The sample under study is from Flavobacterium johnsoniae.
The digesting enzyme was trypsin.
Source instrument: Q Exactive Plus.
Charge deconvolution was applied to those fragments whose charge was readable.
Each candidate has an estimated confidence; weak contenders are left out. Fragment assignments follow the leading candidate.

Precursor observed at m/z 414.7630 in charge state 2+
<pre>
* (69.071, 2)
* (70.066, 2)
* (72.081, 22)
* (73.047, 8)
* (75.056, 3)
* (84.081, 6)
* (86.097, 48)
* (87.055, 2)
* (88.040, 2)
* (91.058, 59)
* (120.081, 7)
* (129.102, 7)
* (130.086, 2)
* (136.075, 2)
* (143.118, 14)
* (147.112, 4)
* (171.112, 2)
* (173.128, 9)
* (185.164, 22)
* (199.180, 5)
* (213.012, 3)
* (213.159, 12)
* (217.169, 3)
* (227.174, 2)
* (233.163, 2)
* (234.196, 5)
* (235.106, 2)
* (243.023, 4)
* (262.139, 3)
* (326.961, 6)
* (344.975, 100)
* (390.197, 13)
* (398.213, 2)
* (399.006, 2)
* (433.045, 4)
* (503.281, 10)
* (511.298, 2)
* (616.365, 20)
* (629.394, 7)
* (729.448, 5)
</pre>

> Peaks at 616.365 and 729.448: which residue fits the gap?
The gap amounts to 113.083; the matching residue is leucine or isoleucine (L/I) at residue mass 113.084.

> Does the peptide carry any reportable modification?
Negative.

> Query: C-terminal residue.
That is lysine (K).

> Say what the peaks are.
{"72.081": "Imm-V", "84.081": "Imm-K-NH3", "86.097": "Imm-L/I", "88.040": "Imm-D", "129.102": "y1-H2O", "130.086": "y1-NH3", "147.112": "y1", "185.164": "a2", "213.159": "b2", "262.139": "y2", "390.197": "y4", "503.281": "y5", "616.365": "y6", "729.448": "y7"}

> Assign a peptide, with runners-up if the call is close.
{"VLLIGADK": "99%"}

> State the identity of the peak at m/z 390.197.
m/z 390.197 is due to y4, that is, the last 4 residues (GADK), charge 1+.

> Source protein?
Beta-ketoacyl-[acyl-carrier-protein] synthase III (fabH, A0A1M5TIL7), residues 138 to 145.